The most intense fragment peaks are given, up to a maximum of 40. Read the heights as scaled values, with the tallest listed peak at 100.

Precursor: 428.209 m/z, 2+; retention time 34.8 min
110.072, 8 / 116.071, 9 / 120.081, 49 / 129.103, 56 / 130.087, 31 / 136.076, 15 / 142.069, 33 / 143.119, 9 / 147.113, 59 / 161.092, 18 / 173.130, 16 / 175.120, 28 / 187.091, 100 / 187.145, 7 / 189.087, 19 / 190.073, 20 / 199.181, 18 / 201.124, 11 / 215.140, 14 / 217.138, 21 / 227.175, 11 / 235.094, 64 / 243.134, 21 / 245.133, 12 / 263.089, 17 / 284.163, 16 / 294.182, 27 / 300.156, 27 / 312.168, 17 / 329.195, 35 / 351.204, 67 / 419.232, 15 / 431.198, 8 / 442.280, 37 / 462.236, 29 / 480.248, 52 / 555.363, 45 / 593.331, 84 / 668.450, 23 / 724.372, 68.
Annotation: 147.113 [y1], 294.182 [y2], 351.204 [y3], 480.248 [y4], 593.331 [y5], 724.372 [y6], 263.089 [b2], 129.103 [y1-H2O], 130.087 [y1-NH3], 462.236 [y4-H2O], 235.094 [a2], 215.140 [internal IE-CO], 217.138 [internal MI-CO], 243.134 [internal IE], 245.133 [internal MI], 300.156 [internal IEG], 431.198 [internal MIEG], 120.081 [F immonium]
Top candidate: MMIEGFK
Match confidence: near certain
Elemental formula: C38H62N8O10S2
Theoretical neutral mass: 854.4030 Da
Matched intensity: 58%
Neutral mass: 854.403 Da
Further peaks fit a co-eluting peptide: TSLLLPGR (2+, m/z 428.77): 175.120 [y1], 189.087 [b2], 329.195 [y3], 442.280 [y4], 555.363 [y5], 668.450 [y6]

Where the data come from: Enzyme used for proteolysis: trypsin. The experiment used HCD for fragmentation.